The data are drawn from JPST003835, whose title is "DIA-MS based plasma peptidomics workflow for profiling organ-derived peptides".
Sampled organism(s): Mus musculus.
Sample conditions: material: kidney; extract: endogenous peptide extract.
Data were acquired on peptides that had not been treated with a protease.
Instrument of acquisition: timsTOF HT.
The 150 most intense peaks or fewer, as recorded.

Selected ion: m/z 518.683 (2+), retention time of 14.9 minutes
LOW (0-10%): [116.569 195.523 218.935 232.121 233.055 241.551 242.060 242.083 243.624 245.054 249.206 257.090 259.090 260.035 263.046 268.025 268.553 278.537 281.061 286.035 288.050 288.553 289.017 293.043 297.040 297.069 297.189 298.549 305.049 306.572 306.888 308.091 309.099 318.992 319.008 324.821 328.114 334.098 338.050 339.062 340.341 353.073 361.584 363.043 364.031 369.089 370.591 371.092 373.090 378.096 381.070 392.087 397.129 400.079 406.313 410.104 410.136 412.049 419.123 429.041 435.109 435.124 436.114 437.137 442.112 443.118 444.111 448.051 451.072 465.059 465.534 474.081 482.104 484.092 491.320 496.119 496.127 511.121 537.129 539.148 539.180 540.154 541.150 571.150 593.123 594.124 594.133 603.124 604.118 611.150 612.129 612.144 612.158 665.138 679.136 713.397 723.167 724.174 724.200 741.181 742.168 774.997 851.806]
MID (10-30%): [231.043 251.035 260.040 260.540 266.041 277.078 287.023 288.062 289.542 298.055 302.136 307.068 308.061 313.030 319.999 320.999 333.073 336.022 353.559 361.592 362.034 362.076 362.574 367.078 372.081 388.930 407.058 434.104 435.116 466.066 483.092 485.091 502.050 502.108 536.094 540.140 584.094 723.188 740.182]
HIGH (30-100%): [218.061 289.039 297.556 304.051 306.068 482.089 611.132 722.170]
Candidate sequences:
  GGCCGGSGNNPN, 85%
  another sequence or form, 15%
Modified residues: none
Molecular formula: C36H57N15O17S2
Share of listed intensity explained: 3%
Stretches of unproven order: G1-C3, C4-G5, S7-N12
Annotation: 218.061 is b3; 378.096 is b5; 435.116 is b6